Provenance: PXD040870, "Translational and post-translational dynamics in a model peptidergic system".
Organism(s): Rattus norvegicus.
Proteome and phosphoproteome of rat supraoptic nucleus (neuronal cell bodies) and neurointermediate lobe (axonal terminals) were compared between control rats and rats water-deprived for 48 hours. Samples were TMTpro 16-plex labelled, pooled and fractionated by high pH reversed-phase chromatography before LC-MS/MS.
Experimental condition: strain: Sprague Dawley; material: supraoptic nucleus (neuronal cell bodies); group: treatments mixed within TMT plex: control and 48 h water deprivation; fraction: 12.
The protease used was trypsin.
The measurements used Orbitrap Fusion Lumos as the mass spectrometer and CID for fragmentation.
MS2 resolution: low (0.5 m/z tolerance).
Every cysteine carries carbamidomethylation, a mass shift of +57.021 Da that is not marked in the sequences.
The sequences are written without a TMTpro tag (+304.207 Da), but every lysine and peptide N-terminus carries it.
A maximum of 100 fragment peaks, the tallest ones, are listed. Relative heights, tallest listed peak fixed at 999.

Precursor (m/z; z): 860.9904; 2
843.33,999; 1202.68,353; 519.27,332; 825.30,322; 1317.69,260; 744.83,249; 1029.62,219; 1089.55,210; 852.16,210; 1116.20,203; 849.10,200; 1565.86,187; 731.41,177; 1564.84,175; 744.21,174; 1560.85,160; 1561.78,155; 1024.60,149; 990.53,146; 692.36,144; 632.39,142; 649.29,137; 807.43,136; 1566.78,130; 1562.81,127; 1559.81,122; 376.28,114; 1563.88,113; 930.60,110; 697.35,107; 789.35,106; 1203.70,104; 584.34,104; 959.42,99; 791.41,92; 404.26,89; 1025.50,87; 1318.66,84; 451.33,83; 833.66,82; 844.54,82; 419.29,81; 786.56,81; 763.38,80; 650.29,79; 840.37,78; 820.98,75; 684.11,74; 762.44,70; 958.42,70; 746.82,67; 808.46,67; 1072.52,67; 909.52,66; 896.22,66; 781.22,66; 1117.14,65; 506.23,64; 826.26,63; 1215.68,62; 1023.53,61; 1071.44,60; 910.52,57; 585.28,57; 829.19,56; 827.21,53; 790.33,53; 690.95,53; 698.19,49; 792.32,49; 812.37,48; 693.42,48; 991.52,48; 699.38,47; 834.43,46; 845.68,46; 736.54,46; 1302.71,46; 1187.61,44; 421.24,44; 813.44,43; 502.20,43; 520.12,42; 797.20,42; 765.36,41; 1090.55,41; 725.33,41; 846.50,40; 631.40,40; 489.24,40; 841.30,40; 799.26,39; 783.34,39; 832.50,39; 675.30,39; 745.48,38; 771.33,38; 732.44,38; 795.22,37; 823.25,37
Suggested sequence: VDIVQAVWSPFR
Certainty: 0.99
Modifications: only the fixed ones | Error: +1.7 ppm | Cleavages seen: 8 of 11 | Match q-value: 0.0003 | Source protein: Vitamin K-dependent gamma-carboxylase (Ggcx, O88496) | Position in protein: 486-497 | Organism: Rattus norvegicus
Matched peaks: a1 at 376.28, b1 at 404.26, y3 at 419.29, y4-NH3 at 489.24, y4 at 506.23, b2 at 519.27, b2 isotope at 520.12, b3 at 632.39, y5-NH3 at 675.30, y5 at 692.36, y5 isotope at 693.42, b4 at 731.41, b4 isotope at 732.44, y6 at 791.41, y6 isotope at 792.32, parent-H2O^2+ at 852.16, b6 at 930.60, y8 at 990.53, y8 isotope at 991.52, b7 at 1029.62, y9-NH3 at 1072.52, y9 at 1089.55, y9 isotope at 1090.55, y10 at 1202.68, y10 isotope at 1203.70, b8 at 1215.68, b9 at 1302.71, y11 at 1317.69, y11 isotope at 1318.66